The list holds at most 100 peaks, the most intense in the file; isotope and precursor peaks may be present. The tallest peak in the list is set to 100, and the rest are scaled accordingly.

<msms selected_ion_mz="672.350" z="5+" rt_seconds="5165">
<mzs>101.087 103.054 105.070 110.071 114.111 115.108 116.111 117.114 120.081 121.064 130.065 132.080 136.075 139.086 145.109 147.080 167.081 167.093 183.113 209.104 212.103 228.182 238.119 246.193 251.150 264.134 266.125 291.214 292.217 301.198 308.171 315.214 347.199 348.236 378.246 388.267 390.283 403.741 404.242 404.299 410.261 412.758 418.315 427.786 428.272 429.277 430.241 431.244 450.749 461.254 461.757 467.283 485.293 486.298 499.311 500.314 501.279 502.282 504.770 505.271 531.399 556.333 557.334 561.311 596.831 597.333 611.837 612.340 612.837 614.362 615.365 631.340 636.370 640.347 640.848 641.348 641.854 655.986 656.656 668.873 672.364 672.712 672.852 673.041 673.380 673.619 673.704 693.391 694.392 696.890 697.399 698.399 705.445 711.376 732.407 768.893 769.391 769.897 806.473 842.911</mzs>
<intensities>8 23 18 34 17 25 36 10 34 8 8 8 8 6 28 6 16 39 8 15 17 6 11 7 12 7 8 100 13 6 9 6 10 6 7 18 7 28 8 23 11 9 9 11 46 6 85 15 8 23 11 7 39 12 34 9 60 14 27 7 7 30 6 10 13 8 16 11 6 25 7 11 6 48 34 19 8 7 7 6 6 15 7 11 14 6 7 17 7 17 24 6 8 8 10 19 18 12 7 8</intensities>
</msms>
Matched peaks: 291.214 y1, 485.293 y2, 556.333 y3, 693.391 y4, 347.199 y4^2+, 806.473 y5, 403.741 y5^2+, 461.254 y6^2+, 504.770 y7^2+, 561.311 y8^2+, 596.831 y9^2+, 640.347 y10^2+, 696.890 y11^2+, 732.407 y12^2+, 315.214 b2, 430.241 b3, 501.279 b4, 614.362 b5, 711.376 b13^2+, 768.893 b14^2+, 467.283 y2-H2O, 631.340 y10-H2O^2+, 697.399 b6-H2O, 209.104 int(AH), 212.103 int(PN), 251.150 int(LH), 266.125 int(AH[Carbamidomethyl]), 308.171 int(VAH), 110.071 immonium H, 145.109 tag ion, 114.111 reporter ion, 115.108 reporter ion, 116.111 reporter ion, 117.114 reporter ion, 292.217 y1 M+1, 404.242 y5^2+ M+1, 431.244 b3 M+1, 461.757 y6^2+ M+1, 486.298 y2 M+1, 502.282 b4 M+1, 505.271 y7^2+ M+1, 557.334 y3 M+1, 597.333 y9^2+ M+1, 615.365 b5 M+1, 640.848 y10^2+ M+1, 641.348 y10^2+ M+2, 641.854 y10^2+ M+3, 694.392 y4 M+1, 698.399 b6-H2O M+1, 769.391 b14^2+ M+1, 769.897 b14^2+ M+2
Suggested sequence: [iTRAQ4plex]-VADALTNAVAHVDDM[Oxidation]PNALSALSDLHAH[Carbamidomethyl]K[iTRAQ4plex] [55%]; [iTRAQ4plex]-VADALTNAVAHVDDM[Oxidation]PNALSALSDLH[Carbamidomethyl]AHK[iTRAQ4plex] [25%]; [iTRAQ4plex]-VADALTNAVAHVDDMP[Oxidation]NALSALSDLHAH[Carbamidomethyl]K[iTRAQ4plex] [5%]
From protein: Hemoglobin subunit alpha (HBA1, P69905)

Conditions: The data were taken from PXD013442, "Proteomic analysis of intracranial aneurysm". Source organism: Homo sapiens. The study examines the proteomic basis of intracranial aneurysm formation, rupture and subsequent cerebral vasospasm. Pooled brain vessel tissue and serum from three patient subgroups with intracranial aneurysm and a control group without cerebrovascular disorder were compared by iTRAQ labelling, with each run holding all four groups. The sample: material: brain vessel tissue; groups in itraq mix: control and three intracranial aneurysm subgroups (pooled). Proteins were subjected to digestion with trypsin. MS2 spectra: HCD, acquired on LTQ Orbitrap.